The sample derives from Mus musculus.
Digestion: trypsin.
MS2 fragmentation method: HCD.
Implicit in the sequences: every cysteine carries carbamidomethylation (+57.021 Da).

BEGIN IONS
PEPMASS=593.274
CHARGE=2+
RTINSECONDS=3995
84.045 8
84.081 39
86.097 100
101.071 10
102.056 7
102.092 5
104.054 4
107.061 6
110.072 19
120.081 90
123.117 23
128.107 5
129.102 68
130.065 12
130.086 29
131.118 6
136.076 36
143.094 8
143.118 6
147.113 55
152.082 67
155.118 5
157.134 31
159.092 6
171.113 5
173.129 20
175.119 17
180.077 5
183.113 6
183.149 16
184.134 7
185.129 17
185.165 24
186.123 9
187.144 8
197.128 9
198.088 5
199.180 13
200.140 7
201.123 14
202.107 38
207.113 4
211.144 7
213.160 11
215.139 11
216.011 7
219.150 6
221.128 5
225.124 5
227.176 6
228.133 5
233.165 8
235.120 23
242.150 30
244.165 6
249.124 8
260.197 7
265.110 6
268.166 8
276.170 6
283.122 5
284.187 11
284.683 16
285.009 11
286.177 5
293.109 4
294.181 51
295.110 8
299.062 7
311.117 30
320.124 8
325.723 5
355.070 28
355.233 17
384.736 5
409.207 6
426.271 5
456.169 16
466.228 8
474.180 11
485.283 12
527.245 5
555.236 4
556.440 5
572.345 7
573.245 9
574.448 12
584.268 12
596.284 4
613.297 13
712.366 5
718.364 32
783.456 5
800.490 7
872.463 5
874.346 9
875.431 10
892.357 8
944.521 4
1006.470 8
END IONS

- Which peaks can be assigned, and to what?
  147.113 [y1]; 294.181 [y2]; 409.207 [y3]; 466.228 [y4]; 613.297 [y5]; 712.366 [y6]; 875.431 [y7]; 1006.470 [y8]; 180.077 [b1]; 311.117 [b2]; 474.180 [b3]; 573.245 [b4]; 892.357 [b7]; 129.102 [y1-18]; 130.086 [y1-17]; 276.170 [y2-18]; 293.109 [b2-18]; 456.169 [b3-18]; 555.236 [b4-18]; 874.346 [b7-18]; 152.082 [a1]; 283.122 [a2]; 584.268 [precursor-18^2]; 320.124 [int FGD]; 84.081 [imm(K-17)]; 104.054 [imm(M)]; 110.072 [imm(H)]; 120.081 [imm(F)]; 136.076 [imm(Y)]

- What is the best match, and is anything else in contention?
  (ac)-HMYVFGDFK [0.85]

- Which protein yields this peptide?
  Endoplasmic reticulum resident protein 44 (Erp44, Q9D1Q6), residues 328 to 336.